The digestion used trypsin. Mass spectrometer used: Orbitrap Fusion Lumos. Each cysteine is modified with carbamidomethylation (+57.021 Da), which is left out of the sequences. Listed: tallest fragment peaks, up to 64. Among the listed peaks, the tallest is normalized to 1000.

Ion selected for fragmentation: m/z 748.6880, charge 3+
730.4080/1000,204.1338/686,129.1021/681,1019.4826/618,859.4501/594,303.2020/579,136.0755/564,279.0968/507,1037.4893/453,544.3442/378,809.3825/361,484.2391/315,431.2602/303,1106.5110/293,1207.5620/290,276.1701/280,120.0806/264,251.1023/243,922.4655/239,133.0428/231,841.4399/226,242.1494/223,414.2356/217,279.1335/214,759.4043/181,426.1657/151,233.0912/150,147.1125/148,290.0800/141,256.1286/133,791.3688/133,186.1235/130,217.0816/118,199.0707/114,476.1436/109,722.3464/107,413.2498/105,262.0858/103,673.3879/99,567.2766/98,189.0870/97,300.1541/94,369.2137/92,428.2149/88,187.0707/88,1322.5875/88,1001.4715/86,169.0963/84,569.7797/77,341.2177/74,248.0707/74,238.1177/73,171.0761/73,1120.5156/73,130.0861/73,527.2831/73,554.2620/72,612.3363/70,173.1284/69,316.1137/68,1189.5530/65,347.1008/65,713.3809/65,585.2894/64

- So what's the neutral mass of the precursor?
  Taking the proton mass 1.00728 off the m/z and then multiplying by 3 gives 2243.042 Da.

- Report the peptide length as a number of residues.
  Residues: 20.

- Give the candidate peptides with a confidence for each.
  * YDFKPASIDTSCEGELQVGK 99%

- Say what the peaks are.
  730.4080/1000 y7+,204.1338/686 y2+,129.1021/681 y1-H2O+,1019.4826/618 y9+,859.4501/594 y8+,303.2020/579 y3+,136.0755/564 imm. Y,279.0968/507 b2+,1037.4893/453 b9+,544.3442/378 y5+,809.3825/361 b7+,484.2391/315 int. PASID,431.2602/303 y4+,1106.5110/293 y10+,1207.5620/290 y11+,276.1701/280 int. FK,120.0806/264 imm. F,251.1023/243 a2+,922.4655/239 b8+,133.0428/231 imm. C(cam),841.4399/226 y8-H2O+,242.1494/223 int. LQ,414.2356/217 y4-NH3+,279.1335/214 ?,759.4043/181 ?,426.1657/151 b3+,233.0912/150 ?,147.1125/148 y1+,290.0800/141 int. CE,256.1286/133 int. PAS,791.3688/133 b7-H2O+,186.1235/130 y2-H2O+,217.0816/118 int. DT,199.0707/114 int. DT-H2O,476.1436/109 int. CEGE,722.3464/107 b6+,413.2498/105 y4-H2O+,262.0858/103 int. CE-CO,673.3879/99 y6+,567.2766/98 ?,189.0870/97 int. TS,300.1541/94 int. GEL,369.2137/92 int. PASI,428.2149/88 int. GELQ,187.0707/88 int. EG,1322.5875/88 y12+,1001.4715/86 y9-H2O+,169.0963/84 int. PA,569.7797/77 ?,341.2177/74 int. LQV,248.0707/74 int. SC,238.1177/73 int. PAS-H2O,171.0761/73 int. TS-H2O,1120.5156/73 ?,130.0861/73 y1-NH3+,527.2831/73 ?,554.2620/72 b4+,612.3363/70 ?,173.1284/69 ?,316.1137/68 int. EGE,1189.5530/65 y11-H2O+,347.1008/65 int. CEG,713.3809/65 y7-NH3+,585.2894/64 int. PASIDT

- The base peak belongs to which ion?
  The m/z 730.4080 peak is y7+, meaning the last 7 residues (GELQVGK), charge 1+.

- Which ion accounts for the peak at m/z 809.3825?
  m/z 809.3825, ion b7+, the first 7 residues (YDFKPAS), charge 1+.

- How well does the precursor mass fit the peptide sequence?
  From the calculated m/z, 748.6878, an error of +0.2 ppm follows.